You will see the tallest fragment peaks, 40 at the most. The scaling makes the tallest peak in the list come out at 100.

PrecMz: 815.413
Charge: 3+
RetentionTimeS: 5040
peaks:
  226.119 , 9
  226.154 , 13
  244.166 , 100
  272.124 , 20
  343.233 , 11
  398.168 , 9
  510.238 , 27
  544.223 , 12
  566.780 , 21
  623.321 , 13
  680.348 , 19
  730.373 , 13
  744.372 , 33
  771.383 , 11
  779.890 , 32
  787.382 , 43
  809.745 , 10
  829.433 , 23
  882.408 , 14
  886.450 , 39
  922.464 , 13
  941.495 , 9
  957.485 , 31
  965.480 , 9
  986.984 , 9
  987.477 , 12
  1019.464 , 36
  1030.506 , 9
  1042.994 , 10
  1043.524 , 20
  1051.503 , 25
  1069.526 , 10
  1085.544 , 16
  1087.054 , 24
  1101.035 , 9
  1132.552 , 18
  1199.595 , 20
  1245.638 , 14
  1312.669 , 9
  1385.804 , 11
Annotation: 244.166 is y2 +PK, 343.233 is y3 +V, 787.382 is y7, 886.450 is y8 +V, 957.485 is y9 +A, 1085.544 is y10 +Q, 1199.595 is y11 +N, 1312.669 is y12 +L, 941.495 is y16^2+, 1087.054 is y19^2+ +SGF, 272.124 is b2 +[Carbamyl]-DL, 882.408 is b7, 1019.464 is b8 +H, 510.238 is b8^2+, 1132.552 is b9 +L, 566.780 is b9^2+, 1245.638 is b10 +L, 623.321 is b10^2+, 680.348 is b11^2+ +N, 744.372 is b12^2+ +Q, 779.890 is b13^2+ +A, 829.433 is b14^2+ +V, 922.464 is b16^2+ +GE, 986.984 is b17^2+ +E, 1051.503 is b18^2+ +E, 1101.035 is b19^2+ +V, 226.154 is y2-H2O, 398.168 is b4-H2O, 771.383 is b13-NH3^2+, 1042.994 is b18-NH3^2+, 987.477 is b17^2+ M+1
Likeliest peptide: [Carbamyl]-DLSGFYRHLLNQAVGEEEVPK
Est. probability: 0.99
Modifications: carbamylation on the N-terminus
Elemental formula: C108H166N30O35
Backbone bonds with an ion: 14 of 20
Source protein: Nuclear speckle splicing regulatory protein 1 (NSRP1, Q9H0G5)
Species: Homo sapiens
Order not shown by the fragments: D1-L2, S3-F5, Y6-R7, G15-E16, P20-K21

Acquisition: In terms of species, the sample is from Homo sapiens. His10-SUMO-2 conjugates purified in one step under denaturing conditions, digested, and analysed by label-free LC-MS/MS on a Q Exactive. Recorded for this sample: strain: U2OS; treatment: hydroxyurea; time: 24 h; extract: His10-SUMO-2 conjugate purification (denaturing). Digestion protease: trypsin. Method used for fragmentation: HCD.